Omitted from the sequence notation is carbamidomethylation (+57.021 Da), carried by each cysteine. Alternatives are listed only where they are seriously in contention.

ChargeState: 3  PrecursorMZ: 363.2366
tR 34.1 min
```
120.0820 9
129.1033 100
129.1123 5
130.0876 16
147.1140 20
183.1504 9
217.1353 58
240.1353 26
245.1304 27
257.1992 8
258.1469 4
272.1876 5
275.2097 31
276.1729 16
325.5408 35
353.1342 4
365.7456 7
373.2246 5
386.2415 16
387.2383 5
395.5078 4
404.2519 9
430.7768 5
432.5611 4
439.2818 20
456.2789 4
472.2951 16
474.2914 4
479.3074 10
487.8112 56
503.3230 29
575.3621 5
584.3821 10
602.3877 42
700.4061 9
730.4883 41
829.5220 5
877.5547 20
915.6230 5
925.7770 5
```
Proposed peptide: LPFKVVEKK 0.99
PTMs: none; Formula: C53H90N12O12; Precursor mass error: +7.2 ppm; Intensity explained: 90%; Bonds covered: 8 of 8; Protein match: Endoplasmic reticulum chaperone BiP (HSPA5, P11021); Order taken from the database: none
Marked peaks:
120.0820,F immonium
129.1033,y1-H2O
130.0876,y1-NH3
147.1140,y1
183.1504,a2
217.1353,internal PF-CO
240.1353,internal EK-H2O
245.1304,internal PF
257.1992,y2-H2O
258.1469,internal EK
275.2097,y2
276.1729,internal FK
325.5408,y8+++
365.7456,y6++
373.2246,internal PFK
386.2415,y3-H2O
404.2519,y3
439.2818,y7++
472.2951,internal PFKV
487.8112,y8++
503.3230,y4
584.3821,y5-H2O
602.3877,y5
700.4061,internal PFKVVE
730.4883,y6
877.5547,y7

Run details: Sampled organism(s): Homo sapiens. Fragmentation by HCD.